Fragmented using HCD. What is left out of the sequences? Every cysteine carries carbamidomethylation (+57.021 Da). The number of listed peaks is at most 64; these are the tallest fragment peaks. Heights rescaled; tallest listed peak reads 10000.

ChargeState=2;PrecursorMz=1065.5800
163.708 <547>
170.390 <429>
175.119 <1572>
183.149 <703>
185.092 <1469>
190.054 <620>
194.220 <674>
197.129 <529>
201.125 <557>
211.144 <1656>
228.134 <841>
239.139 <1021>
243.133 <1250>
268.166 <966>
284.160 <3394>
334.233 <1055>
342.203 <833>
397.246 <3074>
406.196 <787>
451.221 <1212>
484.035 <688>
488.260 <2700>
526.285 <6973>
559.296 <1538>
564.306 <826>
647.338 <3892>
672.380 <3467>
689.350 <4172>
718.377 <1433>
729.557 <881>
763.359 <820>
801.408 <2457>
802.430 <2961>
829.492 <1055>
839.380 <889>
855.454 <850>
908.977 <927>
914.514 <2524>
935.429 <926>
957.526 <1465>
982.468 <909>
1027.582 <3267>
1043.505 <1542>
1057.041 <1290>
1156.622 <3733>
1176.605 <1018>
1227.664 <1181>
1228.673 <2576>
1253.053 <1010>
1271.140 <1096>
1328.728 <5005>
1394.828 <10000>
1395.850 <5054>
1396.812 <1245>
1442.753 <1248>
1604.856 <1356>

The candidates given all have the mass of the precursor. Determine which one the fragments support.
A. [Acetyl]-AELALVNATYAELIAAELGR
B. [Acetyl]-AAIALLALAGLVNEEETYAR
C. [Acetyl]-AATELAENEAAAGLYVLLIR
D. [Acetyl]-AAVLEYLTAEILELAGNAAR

[Acetyl]-AAVLEYLTAEILELAGNAAR, listed as D. Counting the matched b and y ions gives 1 for A, 2 for B, 2 for C and 17 for D.

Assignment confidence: 0.99
Peak identities: y1 175.119, y5 488.260, y6 559.296, y7 672.380, y8 801.408, y9 914.514, y10 1027.582, y11 1156.622, y12 1227.664, y13 1328.728, y15 1604.856, b2 185.092, b3 284.160, b4 397.246, b5 526.285, b6 689.350, b7 802.430, int(LE) 243.133, int(VLE) 342.203, int(LEY) 406.196